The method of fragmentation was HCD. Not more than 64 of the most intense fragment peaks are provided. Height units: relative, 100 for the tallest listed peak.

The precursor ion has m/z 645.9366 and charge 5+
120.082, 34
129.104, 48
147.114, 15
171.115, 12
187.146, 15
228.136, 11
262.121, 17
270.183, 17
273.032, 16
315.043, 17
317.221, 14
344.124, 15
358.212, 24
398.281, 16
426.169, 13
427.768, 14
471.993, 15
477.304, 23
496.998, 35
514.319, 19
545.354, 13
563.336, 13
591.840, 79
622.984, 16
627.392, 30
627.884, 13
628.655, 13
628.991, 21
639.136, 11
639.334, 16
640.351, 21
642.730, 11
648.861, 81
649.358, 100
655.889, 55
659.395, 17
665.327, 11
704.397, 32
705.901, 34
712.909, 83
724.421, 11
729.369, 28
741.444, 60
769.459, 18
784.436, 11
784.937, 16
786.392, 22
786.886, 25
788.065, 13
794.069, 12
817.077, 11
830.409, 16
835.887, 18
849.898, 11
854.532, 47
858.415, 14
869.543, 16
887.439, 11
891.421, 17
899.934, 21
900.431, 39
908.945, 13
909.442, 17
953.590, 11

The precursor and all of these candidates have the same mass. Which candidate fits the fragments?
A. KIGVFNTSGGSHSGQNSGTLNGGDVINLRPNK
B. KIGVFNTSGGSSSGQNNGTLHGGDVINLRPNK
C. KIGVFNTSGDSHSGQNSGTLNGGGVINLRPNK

KIGVFNTSGGSHSGQNSGTLNGGDVINLRPNK, labeled A. Per candidate, the matched b and y ions number 20 for A, 13 for B and 12 for C.

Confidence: near certain, 99%
Fragment ions:
120.082 → F immonium
129.104 → y1-H2O
147.114 → y1
171.115 → int. IG
228.136 → int. LN
262.121 → int. FN
270.183 → int. IGV
344.124 → int. NGGD
358.212 → y3
398.281 → b4
427.768 → y7^2
477.304 → y8^2
514.319 → y4
545.354 → b5
563.336 → y10^2
591.840 → y11^2
627.392 → y5
640.351 → y12-NH3^2
648.861 → y12^2
649.358 → y12^2 iso1
659.395 → b6
665.327 → b14^2
724.421 → y6-NH3
729.369 → b15^2
741.444 → y6
784.436 → y15^2
784.937 → y15^2 iso1
786.392 → b16^2
849.898 → b18-NH3^2
854.532 → y7
858.415 → b18^2
899.934 → b19-H2O^2
900.431 → b19-NH3^2
908.945 → b19^2
909.442 → b19^2 iso1
953.590 → y8